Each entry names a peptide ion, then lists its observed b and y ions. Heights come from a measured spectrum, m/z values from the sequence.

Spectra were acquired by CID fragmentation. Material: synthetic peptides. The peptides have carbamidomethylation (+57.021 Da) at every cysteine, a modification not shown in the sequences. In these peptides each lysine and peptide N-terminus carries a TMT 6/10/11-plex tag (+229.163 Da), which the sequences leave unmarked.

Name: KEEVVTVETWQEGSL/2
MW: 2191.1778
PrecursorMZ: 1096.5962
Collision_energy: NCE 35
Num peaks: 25
533.257 7 y5
587.428 7 b1
622.387 11 b7++
686.908 32 b8++
716.471 9 b2
719.336 5 y6
737.432 39 b9++
820.384 5 y7
830.472 16 b10++
845.513 15 b3
894.501 78 b11++
944.582 28 b4
949.426 7 y8
959.022 100 b12++
987.533 49 b13++
1031.049 73 b14++
1043.650 50 b5
1048.495 3 y9
1144.698 15 b6
1149.542 2 y10
1243.766 37 b7
1372.809 38 b8
1473.856 19 b9
1659.936 8 b10
1787.994 2 b11

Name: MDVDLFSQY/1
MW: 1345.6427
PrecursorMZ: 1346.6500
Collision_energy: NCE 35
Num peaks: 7
476.238 24 b2
575.306 10 b3
690.333 100 b4
803.417 52 b5
950.485 77 b6
1037.517 31 b7
1165.576 71 b8

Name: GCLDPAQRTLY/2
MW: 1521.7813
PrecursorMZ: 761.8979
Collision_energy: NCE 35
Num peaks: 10
447.222 2 b2
560.306 2 b3
564.295 2 b8++
614.819 2 b9++
671.361 8 b10++
675.333 100 b4
680.373 5 y5
843.423 2 b6
848.462 90 y7
971.482 1 b7

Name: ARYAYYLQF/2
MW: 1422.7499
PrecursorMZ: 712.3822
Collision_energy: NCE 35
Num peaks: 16
294.145 2 y2
301.207 1 b1
346.208 1 b4++
407.229 1 y3
427.740 4 b5++
457.308 2 b2
509.271 18 b6++
565.813 34 b7++
620.372 4 b3
629.843 100 b8++
691.409 5 b4
854.472 7 b5
1017.536 14 b6
1123.557 1 y8
1130.620 27 b7
1258.678 3 b8

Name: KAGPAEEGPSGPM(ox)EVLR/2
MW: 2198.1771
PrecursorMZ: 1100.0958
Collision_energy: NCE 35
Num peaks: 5
587.428 67 b1
658.465 33 b2
1012.619 67 b6
1058.530 100 y10
1141.662 100 b7

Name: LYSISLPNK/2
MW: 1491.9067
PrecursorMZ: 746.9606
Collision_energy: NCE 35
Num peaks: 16
343.254 17 b1
376.276 20 y1
490.319 4 y2
506.318 17 b2
587.371 100 y3
593.350 22 b3
700.456 19 y4
706.434 25 b4
787.488 38 y5
793.466 31 b5
900.572 11 y6
906.550 29 b6
987.604 22 y7
1003.603 2 b7
1117.646 5 b8
1150.667 24 y8

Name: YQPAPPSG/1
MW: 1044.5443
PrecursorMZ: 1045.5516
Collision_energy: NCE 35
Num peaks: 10
357.177 10 y4
393.234 12 b1
428.214 1 y5
521.292 47 b2
525.267 3 y6
618.345 20 b3
653.325 4 y7
689.382 100 b4
786.435 5 b5
970.520 33 b7

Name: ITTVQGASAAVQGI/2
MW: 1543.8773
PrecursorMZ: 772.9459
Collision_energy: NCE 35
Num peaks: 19
317.182 32 y3
343.254 10 b1
416.250 23 y4
444.302 6 b2
487.287 16 y5
545.350 13 b3
558.325 10 y6
644.418 45 b4
645.357 42 y7
716.394 39 y8
829.498 6 b6
900.535 71 b7
901.474 45 y10
987.567 29 b8
1000.542 3 y11
1058.604 42 b9
1129.641 48 b10
1202.638 6 y13
1228.710 100 b11

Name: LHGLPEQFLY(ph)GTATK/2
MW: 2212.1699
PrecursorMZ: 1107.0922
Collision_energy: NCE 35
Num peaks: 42
343.254 13 b1
376.276 34 y1
477.323 11 y2
480.313 24 b2
502.790 3 b7++
531.775 2 y7++
537.335 45 b3
548.361 11 y3
576.324 3 b8++
605.310 6 y8++
632.866 4 b9++
649.408 9 y4
650.419 100 b4
669.339 1 y9++
706.430 16 y5
733.860 7 y10++
747.471 14 b5
754.381 1 b10++
782.892 4 b11++
833.416 5 b12++
838.929 3 y12++
867.439 5 y13++
876.514 32 b6
919.458 8 b14++
935.969 25 y14++
949.459 20 y6
1004.573 29 b7
1062.543 35 y7
1151.641 14 b8
1209.612 23 y8
1264.725 17 b9
1337.670 2 y9
1466.713 18 y10
1507.755 13 b10
1563.766 96 y11
1564.776 55 b11
1665.824 3 b12
1676.850 7 y12
1733.871 24 y13
1736.861 6 b13
1837.909 8 b14
1870.930 8 y14